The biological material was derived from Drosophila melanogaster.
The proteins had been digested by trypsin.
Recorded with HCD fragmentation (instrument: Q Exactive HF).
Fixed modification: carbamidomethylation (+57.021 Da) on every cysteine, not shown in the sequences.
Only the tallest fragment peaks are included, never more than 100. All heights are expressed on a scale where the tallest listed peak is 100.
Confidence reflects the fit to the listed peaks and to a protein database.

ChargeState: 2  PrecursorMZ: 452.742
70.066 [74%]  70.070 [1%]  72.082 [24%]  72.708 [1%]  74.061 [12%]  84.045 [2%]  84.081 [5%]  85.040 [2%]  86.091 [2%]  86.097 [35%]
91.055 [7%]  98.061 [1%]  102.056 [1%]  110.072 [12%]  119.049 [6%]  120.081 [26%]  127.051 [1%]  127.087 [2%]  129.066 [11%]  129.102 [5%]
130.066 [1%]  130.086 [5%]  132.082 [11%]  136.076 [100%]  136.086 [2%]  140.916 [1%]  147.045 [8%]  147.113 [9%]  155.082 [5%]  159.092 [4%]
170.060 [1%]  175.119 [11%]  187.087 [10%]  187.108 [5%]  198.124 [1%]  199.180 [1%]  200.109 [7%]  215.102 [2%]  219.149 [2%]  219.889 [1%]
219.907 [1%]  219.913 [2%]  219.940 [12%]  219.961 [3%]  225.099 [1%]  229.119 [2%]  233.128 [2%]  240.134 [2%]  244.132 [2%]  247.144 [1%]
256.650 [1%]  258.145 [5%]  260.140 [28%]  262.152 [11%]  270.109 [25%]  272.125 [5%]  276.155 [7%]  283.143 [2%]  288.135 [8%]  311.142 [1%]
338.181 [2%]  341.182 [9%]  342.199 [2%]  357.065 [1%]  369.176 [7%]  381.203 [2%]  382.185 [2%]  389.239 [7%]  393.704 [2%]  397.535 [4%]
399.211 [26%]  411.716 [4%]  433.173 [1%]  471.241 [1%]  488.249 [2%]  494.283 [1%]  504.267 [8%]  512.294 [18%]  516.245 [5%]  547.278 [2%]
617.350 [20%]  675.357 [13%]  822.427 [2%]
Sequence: TWLDLEK [probable, 85%]
PTMs: none
Molecular formula: C42H65N9O13
Backbone bonds with an ion: 5 of 6
Peaks accounted for: 74.06 -> a1; 84.05 -> E-H2O immonium; 84.08 -> K-NH3 immonium; 86.10 -> L/I immonium; 102.06 -> E immonium; 129.10 -> y1-H2O; 130.09 -> y1-NH3; 147.11 -> y1; 159.09 -> W immonium; 258.15 -> y2-H2O; 260.14 -> a2; 276.16 -> y2; 288.14 -> b2; 389.24 -> y3; 393.70 -> y6-NH3^2+; 488.25 -> a4; 504.27 -> y4; 516.25 -> b4; 617.35 -> y5